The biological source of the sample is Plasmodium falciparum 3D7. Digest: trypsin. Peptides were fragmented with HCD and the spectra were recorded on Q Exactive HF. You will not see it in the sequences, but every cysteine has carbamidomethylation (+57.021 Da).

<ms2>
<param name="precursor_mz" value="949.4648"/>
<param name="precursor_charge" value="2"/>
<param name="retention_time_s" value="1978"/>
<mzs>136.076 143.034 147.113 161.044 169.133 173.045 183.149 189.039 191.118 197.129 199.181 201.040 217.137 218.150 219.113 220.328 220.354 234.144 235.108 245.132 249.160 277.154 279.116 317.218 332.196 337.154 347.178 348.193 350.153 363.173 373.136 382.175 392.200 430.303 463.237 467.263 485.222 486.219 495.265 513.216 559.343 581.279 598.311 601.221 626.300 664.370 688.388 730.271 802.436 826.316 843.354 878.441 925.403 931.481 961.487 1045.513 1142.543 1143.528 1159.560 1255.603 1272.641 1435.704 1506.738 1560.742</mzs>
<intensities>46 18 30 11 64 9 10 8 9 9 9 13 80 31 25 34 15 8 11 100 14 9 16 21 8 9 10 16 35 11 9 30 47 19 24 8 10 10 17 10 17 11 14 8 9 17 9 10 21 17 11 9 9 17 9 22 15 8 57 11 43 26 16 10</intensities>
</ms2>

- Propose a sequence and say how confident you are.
  LMFAYINNENEELVAK
Conf.: 90%

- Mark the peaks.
  y1 at 147.113 | y2 at 218.150 | y3 at 317.218 | y4 at 430.303 | y5 at 559.343 | y6 at 688.388 | y7 at 802.436 | y8 at 931.481 | y9 at 1045.513 | y10 at 1159.560 | y11 at 1272.641 | y12 at 1435.704 | y13 at 1506.738 | b2 at 245.132 | b3 at 392.200 | b4 at 463.237 | b5 at 626.300 | a2 at 217.137 | int FA-CO at 191.118 | int FA at 219.113 | int AY at 235.108 | int YI-CO at 249.160 | int YI at 277.154 | int MF at 279.116 | int AYI at 348.193 | int MFA at 350.153 | int ENE at 373.136 | int FAY at 382.175 | int NEEL at 486.219 | int MFAY at 513.216 | Imm-Y at 136.076

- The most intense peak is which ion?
  That's b2 at m/z 245.132, in other words the first 2 residues (LM), charge 1+.

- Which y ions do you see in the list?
  y1, y2, y3, y4, y5, y6, y7, y8, y9, y10, y11, y12 and y13.